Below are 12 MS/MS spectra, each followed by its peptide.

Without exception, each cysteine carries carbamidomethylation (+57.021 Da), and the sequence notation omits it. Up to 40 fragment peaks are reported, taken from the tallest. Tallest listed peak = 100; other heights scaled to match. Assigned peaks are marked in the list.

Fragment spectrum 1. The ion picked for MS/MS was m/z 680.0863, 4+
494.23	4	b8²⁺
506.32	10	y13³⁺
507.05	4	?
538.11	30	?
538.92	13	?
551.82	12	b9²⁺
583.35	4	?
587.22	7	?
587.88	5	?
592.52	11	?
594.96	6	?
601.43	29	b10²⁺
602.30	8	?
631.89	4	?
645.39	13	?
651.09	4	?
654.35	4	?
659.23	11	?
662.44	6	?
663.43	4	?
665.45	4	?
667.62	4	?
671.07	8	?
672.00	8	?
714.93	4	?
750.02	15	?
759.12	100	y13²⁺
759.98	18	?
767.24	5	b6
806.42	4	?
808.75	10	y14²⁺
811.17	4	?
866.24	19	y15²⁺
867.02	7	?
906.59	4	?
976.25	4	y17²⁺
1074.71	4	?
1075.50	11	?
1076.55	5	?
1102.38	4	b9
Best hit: YHMSTFGYDVPIREDGDYVLVLK [90%]
Order not shown by the fragments: Y1-F6, G7-Y8, P11-K23

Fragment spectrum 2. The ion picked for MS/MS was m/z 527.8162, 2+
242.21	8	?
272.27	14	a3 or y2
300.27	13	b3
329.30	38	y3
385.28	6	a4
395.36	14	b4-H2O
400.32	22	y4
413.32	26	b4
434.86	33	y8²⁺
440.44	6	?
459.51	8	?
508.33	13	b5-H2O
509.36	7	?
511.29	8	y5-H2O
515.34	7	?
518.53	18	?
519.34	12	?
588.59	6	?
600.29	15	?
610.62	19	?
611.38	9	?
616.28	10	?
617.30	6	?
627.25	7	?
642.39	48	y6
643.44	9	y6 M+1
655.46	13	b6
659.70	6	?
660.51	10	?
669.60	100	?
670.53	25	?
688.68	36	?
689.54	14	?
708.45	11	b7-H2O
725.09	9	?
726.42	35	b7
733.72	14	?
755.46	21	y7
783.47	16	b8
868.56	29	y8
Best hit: SVLLLEAGPR [99%]
Order not shown by the fragments: S1-V2, L5-E6, P9-R10

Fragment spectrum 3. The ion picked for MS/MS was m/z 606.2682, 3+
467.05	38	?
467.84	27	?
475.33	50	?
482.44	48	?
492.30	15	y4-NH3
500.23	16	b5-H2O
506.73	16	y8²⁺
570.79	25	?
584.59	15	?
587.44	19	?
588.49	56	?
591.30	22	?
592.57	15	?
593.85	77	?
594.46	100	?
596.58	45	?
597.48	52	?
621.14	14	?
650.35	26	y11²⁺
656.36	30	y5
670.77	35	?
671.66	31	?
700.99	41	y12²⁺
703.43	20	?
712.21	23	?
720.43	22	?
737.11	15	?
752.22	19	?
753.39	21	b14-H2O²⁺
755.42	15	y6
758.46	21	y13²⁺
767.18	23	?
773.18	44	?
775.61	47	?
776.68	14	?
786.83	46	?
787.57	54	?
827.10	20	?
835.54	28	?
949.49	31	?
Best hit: ETADTDTAEQVM[Oxidation]QSFK [90%]
Source protein: Alpha-actinin, sarcomeric (CGI_10003110, K1RH58); Order not shown by the fragments: E1-A3, D6-A8, E9-Q10, M12-K16

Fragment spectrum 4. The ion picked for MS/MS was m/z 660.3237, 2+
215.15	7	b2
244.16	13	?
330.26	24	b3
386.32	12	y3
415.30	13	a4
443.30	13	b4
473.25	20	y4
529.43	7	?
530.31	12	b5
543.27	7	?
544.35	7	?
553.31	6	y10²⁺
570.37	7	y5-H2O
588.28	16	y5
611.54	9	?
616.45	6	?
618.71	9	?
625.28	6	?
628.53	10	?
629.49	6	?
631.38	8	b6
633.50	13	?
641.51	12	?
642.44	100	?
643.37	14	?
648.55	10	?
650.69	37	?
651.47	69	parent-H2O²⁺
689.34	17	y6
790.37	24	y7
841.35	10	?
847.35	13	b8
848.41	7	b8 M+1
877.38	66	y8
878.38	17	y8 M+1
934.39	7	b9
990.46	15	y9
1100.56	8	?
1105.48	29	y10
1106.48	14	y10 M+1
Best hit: TLDISTTDSPNR [99%]
Order not shown by the fragments: T1-L2, P10-R12

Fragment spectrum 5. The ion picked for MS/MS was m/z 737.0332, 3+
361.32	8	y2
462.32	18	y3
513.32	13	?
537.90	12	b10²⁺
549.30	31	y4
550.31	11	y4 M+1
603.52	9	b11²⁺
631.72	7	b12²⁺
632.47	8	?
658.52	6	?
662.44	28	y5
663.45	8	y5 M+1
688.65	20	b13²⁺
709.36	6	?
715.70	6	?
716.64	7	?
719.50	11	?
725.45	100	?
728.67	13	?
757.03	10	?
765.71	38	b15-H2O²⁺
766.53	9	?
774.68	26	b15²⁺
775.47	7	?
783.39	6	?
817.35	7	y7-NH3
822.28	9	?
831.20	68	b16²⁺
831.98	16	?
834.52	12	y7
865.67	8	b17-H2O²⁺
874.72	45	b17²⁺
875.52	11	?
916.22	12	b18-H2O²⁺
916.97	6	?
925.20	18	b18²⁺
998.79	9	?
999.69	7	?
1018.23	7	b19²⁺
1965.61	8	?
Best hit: NAYHGASPYLMGLTALSTWR [90%]
Order not shown by the fragments: N1-L10, T14-A15

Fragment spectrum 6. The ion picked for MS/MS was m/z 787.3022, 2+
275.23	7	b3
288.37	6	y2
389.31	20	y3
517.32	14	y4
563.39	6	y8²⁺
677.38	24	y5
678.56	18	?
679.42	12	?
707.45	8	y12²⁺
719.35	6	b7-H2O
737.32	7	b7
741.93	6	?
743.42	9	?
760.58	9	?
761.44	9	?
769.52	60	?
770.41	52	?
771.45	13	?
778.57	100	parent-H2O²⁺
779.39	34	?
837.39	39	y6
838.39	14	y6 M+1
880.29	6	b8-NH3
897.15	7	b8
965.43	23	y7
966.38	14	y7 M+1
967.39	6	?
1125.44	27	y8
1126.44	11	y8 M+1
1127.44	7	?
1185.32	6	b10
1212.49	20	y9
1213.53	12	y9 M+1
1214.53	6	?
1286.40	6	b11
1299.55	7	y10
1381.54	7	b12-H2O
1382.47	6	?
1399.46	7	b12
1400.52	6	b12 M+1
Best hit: CGGSSCQCCQTIR [99%]
Order not shown by the fragments: none

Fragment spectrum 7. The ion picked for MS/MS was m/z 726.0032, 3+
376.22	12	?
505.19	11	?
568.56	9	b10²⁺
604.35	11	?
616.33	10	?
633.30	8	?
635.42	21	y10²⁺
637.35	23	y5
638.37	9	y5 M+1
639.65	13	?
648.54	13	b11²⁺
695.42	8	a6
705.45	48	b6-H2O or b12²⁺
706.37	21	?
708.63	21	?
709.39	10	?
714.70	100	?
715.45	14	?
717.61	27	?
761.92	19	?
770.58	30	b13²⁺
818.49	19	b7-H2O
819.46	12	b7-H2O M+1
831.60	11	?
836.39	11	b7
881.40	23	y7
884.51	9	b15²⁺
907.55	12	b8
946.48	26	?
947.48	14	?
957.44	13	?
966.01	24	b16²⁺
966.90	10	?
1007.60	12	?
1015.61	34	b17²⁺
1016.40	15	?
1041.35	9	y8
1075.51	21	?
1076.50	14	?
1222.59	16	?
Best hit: QAHLCILANNCDEPMYVK [99%]
Order not shown by the fragments: Q1-L7, D12-E13, P14-M15

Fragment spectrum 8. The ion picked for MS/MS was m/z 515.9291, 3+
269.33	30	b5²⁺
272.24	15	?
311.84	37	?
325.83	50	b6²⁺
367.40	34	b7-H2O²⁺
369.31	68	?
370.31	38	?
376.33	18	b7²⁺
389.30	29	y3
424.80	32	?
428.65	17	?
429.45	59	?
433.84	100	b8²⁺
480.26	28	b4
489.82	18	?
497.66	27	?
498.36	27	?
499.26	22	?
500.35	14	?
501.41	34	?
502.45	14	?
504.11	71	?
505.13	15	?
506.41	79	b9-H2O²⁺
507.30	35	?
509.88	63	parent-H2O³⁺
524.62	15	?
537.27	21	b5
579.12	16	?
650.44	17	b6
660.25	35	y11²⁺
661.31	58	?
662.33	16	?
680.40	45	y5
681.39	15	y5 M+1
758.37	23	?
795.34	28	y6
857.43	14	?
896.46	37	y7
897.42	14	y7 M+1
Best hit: ARDHGLTDYQTIR [99%]
Order not shown by the fragments: A1-R2, D3-H4, Y9-Q10, T11-R13

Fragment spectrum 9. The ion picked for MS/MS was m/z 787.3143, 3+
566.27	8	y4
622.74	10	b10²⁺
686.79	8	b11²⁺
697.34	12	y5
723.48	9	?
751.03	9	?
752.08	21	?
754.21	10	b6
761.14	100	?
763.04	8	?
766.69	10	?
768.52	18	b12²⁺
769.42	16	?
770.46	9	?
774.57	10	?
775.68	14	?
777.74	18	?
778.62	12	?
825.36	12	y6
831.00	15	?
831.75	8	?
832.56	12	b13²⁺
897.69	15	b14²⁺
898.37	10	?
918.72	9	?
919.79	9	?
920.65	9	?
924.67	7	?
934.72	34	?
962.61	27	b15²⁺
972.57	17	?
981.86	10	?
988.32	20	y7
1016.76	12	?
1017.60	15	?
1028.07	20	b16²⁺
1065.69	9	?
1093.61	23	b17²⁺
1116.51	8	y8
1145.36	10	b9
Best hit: HNEEEDFDEVQYQMEMMR [99%]
Order not shown by the fragments: H1-D6, F7-E9

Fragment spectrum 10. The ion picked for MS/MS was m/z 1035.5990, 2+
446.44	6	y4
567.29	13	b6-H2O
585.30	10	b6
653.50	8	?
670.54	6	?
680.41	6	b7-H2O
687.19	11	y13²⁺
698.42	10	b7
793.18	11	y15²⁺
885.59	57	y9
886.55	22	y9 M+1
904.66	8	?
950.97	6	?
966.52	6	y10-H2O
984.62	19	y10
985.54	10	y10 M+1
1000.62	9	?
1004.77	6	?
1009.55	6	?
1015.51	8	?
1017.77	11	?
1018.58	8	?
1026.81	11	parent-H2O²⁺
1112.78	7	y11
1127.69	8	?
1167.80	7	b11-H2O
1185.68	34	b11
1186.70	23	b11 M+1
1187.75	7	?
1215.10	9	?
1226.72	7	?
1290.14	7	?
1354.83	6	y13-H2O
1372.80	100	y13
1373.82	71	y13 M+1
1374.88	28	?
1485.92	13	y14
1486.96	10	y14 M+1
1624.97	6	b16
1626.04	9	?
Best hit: GLLSDVLPYKVPGVADTVVK [90%]
Order not shown by the fragments: G1-D5, P8-Y9, P12-D16, T17-K20

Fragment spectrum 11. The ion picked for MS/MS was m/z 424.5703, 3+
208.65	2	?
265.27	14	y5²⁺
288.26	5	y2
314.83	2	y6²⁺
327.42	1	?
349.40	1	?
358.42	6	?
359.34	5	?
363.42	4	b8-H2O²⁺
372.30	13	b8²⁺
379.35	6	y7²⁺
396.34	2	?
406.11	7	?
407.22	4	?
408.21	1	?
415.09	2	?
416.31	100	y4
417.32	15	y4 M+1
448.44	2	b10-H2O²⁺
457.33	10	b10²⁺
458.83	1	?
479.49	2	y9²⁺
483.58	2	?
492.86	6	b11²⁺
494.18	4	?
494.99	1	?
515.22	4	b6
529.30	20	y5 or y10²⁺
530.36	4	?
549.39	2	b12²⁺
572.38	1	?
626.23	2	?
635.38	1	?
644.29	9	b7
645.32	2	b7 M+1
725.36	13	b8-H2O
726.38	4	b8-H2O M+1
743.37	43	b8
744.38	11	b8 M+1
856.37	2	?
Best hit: AGSVAEEVLGAIR [99%]
Order not shown by the fragments: A1-V4, A5-E6

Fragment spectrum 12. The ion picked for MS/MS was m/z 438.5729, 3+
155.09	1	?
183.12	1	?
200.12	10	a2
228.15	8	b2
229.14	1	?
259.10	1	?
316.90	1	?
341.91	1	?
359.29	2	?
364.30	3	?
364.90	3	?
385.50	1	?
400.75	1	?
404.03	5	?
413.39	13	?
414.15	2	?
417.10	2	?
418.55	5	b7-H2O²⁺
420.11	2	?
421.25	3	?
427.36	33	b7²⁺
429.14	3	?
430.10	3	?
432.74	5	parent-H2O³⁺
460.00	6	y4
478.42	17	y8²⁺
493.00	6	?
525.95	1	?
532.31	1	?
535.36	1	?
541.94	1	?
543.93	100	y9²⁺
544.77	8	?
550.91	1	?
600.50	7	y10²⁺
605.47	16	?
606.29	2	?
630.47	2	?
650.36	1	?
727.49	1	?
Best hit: NLMWHATSILK [99%]
Order not shown by the fragments: W4-T7, S8-K11

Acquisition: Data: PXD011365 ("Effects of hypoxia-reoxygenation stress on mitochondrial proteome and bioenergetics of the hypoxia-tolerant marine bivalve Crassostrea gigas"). The biological material was derived from Magallana gigas. Proteins were proteolysed with trypsin. MS2 resolution: low (0.5 m/z tolerance).